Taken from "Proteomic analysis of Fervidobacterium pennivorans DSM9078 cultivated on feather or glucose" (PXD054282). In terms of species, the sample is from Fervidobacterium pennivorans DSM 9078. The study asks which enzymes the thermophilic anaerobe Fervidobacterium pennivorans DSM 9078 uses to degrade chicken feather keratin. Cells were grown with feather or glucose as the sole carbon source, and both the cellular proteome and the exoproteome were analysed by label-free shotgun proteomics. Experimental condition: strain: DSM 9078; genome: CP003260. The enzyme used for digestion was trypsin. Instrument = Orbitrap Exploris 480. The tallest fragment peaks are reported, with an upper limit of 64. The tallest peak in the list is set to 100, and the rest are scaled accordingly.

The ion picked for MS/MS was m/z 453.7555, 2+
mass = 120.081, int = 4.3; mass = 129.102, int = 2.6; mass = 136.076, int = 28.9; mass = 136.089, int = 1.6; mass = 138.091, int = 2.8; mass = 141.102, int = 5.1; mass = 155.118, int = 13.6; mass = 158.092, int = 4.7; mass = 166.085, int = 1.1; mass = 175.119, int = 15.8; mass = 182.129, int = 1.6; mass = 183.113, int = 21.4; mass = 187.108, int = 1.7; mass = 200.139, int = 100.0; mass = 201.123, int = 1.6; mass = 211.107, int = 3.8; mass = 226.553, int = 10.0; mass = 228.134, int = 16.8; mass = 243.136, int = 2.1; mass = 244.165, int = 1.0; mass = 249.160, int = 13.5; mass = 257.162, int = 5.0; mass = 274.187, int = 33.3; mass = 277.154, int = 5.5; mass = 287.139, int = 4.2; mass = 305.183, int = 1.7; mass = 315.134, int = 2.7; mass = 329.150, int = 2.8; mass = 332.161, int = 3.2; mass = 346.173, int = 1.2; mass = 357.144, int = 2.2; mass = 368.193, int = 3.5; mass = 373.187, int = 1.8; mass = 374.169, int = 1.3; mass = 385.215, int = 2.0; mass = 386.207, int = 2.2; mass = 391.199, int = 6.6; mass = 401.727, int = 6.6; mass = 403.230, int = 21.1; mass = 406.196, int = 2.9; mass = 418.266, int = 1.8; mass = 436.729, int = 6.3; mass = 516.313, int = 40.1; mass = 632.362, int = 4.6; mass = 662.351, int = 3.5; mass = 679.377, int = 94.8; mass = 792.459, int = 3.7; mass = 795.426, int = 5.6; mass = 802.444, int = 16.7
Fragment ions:
  175.119 y1 +R
  274.187 y2 +V
  403.230 y3 +E
  516.313 y4 +I
  679.377 y5 +Y
  792.459 y6 +L
  228.134 b2 +NL
  391.199 b3 +Y
  158.092 y1-NH3
  257.162 y2-NH3
  385.215 y3-H2O
  386.207 y3-NH3
  662.351 y5-NH3
  211.107 b2-NH3
  373.187 b3-H2O
  374.169 b3-NH3
  200.139 a2
  243.136 internal-IE
  249.160 internal-LY-CO
  277.154 internal-LY
  406.196 internal-YIE
  136.076 Imm-Y
Candidate: NLYIEVR
Confidence: high
Molecular formula: C41H67N11O12
Calculated monoisotopic mass: 905.4971 Da
Precursor error: -0.7 ppm
Source protein: Uncharacterized protein (Ferpe_1343, H9UD27)
Residues: 558-564
Termini: one end was not made by the enzyme
Order not shown by the fragments: none